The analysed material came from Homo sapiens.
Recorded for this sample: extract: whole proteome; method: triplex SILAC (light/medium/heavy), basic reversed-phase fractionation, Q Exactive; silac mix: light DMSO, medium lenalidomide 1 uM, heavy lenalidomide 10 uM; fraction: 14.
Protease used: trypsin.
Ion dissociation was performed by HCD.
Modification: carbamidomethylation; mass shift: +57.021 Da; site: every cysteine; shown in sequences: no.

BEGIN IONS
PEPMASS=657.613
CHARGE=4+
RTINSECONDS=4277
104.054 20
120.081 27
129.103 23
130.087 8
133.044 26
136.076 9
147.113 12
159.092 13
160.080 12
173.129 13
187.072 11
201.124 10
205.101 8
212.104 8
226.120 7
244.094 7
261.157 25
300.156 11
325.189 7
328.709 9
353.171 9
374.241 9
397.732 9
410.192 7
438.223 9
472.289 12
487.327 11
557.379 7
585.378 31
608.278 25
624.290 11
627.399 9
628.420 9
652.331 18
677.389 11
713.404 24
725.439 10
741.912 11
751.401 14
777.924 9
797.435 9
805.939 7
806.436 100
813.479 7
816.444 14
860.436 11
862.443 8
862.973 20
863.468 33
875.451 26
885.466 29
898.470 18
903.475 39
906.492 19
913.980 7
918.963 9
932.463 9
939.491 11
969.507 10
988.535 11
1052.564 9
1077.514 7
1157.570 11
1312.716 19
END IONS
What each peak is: 147.113 [y1]; 261.157 [y2]; 374.241 [y3]; 487.327 [y4]; 860.436 [y7]; 988.535 [y8]; 1312.716 [y11]; 713.404 [y12++]; 777.924 [y13++]; 806.436 [y14++]; 862.973 [y15++]; 906.492 [y16++]; 472.289 [b4]; 585.378 [b5]; 328.709 [b6++]; 816.444 [b7]; 903.475 [b8]; 129.103 [y1-H2O]; 130.087 [y1-NH3]; 797.435 [y14-H2O++]; 885.466 [b8-H2O]; 557.379 [a5]; 173.129 [int SL-CO]; 187.072 [int GE]; 201.124 [int SL]; 212.104 [int PN]; 300.156 [int LGE]; 325.189 [int LPN]; 133.044 [immonium C(cam)]; 863.468 [y15++ iso1]
Peptide call: LRTTIACSLGELPNLKEEDILNK
Estimated probability: 99%
Elemental formula: C113H195N31O38S | Calculated monoisotopic mass: 2626.4000 Da | Share of listed intensity explained: 59% | Cleavages seen: 15 of 22 | From protein: HAUS augmin-like complex subunit 6 (HAUS6, Q7Z4H7) | Observed mass: 2626.423 Da